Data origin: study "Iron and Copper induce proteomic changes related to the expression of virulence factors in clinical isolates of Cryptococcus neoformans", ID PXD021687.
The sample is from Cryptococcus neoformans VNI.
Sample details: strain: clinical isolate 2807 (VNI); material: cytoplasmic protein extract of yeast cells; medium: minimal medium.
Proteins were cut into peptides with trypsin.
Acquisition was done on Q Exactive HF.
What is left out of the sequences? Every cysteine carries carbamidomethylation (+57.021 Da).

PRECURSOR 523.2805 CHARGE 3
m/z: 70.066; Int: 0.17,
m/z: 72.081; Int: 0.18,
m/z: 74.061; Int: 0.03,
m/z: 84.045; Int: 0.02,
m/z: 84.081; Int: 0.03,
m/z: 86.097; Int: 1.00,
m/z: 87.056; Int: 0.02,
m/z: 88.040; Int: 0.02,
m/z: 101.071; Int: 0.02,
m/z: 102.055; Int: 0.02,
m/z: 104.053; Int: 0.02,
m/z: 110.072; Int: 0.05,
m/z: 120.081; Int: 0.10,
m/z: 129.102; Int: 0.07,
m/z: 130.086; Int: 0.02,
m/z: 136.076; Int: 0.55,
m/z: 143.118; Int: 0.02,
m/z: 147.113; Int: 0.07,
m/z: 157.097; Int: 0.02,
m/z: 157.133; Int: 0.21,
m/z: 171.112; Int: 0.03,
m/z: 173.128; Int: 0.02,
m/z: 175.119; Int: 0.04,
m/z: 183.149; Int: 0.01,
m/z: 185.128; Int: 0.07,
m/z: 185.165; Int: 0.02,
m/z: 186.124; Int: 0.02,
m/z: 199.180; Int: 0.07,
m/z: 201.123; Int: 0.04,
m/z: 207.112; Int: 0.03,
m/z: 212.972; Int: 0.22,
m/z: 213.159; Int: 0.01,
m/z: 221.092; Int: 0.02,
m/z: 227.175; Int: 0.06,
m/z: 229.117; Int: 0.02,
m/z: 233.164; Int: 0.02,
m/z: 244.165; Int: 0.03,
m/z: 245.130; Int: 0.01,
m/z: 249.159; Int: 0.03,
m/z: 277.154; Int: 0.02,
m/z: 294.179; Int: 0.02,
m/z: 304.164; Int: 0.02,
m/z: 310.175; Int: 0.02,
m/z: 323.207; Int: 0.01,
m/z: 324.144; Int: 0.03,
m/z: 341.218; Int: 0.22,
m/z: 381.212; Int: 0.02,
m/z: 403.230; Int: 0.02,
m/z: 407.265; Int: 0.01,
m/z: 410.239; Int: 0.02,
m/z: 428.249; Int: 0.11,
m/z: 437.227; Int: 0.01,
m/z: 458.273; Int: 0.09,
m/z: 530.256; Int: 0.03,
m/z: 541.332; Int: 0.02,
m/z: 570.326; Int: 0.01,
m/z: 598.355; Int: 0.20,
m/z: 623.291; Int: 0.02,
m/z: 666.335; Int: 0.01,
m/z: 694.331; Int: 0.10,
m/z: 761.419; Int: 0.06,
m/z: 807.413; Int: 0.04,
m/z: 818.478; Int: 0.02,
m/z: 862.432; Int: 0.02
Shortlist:
#1 WHIDAALYGLSPPK, 99%
Modified residues: none
Calculated mass: 1566.8195 Da
Matched intensity: 73%
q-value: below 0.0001
Source protein: Taurine catabolism dioxygenase TauD (CNAG_01542, J9VTG4)
Position in protein: 210-223
Organism: Cryptococcus neoformans
Interpreted peaks: 147.113 y1, 74.061 y1^2, 244.165 y2, 341.218 y3, 171.112 y3^2, 428.249 y4, 541.332 y5, 598.355 y6, 761.419 y7, 381.212 y7^2, 324.144 b2, 437.227 b3, 623.291 b5, 694.331 b6, 807.413 b7, 129.102 y1-18, 130.086 y1-17, 323.207 y3-18, 410.239 y4-18, 666.335 a6, 157.133 internal AL-28, 173.128 internal LS-28, 185.128 internal AL, 201.123 internal LS, 221.092 internal YG, 229.117 internal ID, 249.159 internal LY-28, 277.154 internal LY, 70.066 immonium P, 84.081 immonium K-17, 86.097 immonium L/I, 88.040 immonium D, 110.072 immonium H, 136.076 immonium Y